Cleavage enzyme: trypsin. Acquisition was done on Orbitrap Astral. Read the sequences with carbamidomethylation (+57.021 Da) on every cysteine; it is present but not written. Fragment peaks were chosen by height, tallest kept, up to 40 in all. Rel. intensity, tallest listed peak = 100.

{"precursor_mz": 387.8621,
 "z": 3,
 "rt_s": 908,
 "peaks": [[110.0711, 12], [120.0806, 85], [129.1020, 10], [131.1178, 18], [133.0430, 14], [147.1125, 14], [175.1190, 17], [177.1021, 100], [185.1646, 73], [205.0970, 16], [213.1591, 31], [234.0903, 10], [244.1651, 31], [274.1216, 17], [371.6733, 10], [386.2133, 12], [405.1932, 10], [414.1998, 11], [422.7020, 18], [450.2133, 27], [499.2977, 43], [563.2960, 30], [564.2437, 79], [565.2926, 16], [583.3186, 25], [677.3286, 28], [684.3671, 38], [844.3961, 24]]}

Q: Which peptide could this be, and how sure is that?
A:
#1 GFICTTTHPK, near certain

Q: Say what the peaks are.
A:
  110.0711 Imm-H
  120.0806 Imm-F
  129.1020 y1-H2O
  133.0430 Imm-C(cam)
  147.1125 y1
  177.1021 a2
  205.0970 b2
  244.1651 y2
  274.1216 int(IC)
  422.7020 y7 2+
  583.3186 y5
  684.3671 y6
  844.3961 y7

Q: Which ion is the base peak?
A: That peak, m/z 177.1021, is a2: the first 2 residues (GF), charge 1+, minus CO.

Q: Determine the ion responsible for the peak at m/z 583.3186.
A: The peak at m/z 583.3186 is y5: the last 5 residues (TTHPK), charge 1+.

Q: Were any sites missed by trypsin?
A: No, none.

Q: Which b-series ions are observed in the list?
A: b2.